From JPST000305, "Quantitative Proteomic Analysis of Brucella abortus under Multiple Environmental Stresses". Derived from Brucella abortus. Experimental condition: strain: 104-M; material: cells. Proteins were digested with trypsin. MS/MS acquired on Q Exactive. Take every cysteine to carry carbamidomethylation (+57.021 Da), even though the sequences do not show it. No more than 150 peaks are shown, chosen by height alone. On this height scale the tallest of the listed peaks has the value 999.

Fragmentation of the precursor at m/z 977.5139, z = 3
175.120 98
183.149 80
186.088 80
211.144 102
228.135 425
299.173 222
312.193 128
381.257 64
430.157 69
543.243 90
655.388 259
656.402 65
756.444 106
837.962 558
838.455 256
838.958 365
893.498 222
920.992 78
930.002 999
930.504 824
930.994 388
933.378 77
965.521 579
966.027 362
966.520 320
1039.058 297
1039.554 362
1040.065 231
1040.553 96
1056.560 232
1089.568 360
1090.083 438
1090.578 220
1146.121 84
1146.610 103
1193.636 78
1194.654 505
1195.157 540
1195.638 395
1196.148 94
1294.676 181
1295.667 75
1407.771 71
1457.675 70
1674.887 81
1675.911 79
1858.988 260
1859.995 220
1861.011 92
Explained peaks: 930.002 y18^2; 930.504 y18^2 iso1; 965.521 y19^2; 837.962 y16^2; 1195.157 y23^2 iso1; 1194.654 y23^2; 228.135 b2; 1039.554 y20^2 iso1; 966.027 y19^2 iso1; 1089.568 y21^2; 966.520 y19^2 iso2; 1039.058 y20^2; 1858.988 y18; 655.388 y7; 1056.560 y10; 299.173 b3; 893.498 y9; 1859.995 y18 iso1; 1294.676 y12; 312.193 internal PLT; 756.444 y8; 211.144 internal PL; 175.120 y1; 1861.011 y18 iso2; 543.243 b5; 1146.121 y22^2; 183.149 internal PL-CO; 186.088 internal NA; 1193.636 y11; 920.992 y18-H2O^2; 1407.771 y13; 430.157 internal NAED
Ranked matches:
  INAEDPLTFAPSPGLITHYHTPGGLGVR - 99%
PTMs: none | Formula: C133H204N36O39 | Monoisotopic mass: 2929.5086 Da | Matched intensity: 74% | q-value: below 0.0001 | Protein match: Biotin carboxylase (accC, Q57DK3) | Observed mass: 2929.520 Da